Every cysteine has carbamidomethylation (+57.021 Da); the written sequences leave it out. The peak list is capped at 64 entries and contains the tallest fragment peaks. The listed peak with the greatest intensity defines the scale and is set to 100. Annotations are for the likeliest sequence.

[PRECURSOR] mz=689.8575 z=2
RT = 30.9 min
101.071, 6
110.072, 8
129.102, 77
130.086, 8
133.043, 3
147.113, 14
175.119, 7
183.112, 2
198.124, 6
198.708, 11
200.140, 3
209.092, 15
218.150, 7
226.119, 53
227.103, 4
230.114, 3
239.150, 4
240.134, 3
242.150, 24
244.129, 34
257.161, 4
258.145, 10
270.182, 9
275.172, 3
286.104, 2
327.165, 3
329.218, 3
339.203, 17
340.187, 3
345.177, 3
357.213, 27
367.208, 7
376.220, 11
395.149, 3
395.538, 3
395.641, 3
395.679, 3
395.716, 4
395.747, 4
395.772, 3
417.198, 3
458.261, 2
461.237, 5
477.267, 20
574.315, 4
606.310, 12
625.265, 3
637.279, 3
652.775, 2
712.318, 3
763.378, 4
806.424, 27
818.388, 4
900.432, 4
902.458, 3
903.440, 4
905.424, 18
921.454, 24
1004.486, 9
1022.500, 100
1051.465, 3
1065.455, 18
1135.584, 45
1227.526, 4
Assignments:
147.113	y1 +K
275.172	y2 +Q
376.220	y3 +T
477.267	y4 +T
606.310	y5 +E
806.424	y7 +SI
921.454	y8 +D
1022.500	y9 +T
1135.584	y10 +I
244.129	b2 +DK
357.213	b3 +I
458.261	b4 +T
129.102	y1-H2O
130.086	y1-NH3
257.161	y2-H2O
258.145	y2-NH3
903.440	y8-H2O
1004.486	y9-H2O
226.119	b2-H2O
227.103	b2-NH3
339.203	b3-H2O
340.187	b3-NH3
329.218	a3
230.114	int(TQ)
417.198	int(ITDS)
101.071	imm. Q
Top hit: DKITDSIETTQK
Estimated confidence: 99%
Next best: n/a
Formula: C57H99N15O24 | Theoretical neutral mass: 1377.6987 Da | Error: +1.2 ppm | Bonds covered: 9 of 11 | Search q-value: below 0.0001 | Source protein: Putative prefoldin subunit (G4VL14) | Stretches of unproven order: D1-K2, S6-I7

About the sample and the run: The sample was prepared from Schistosoma mansoni. Conditions of this sample: material: esophageal fragment; time: adult, 45 days after mouse infection. Enzymatic digestion was performed using trypsin.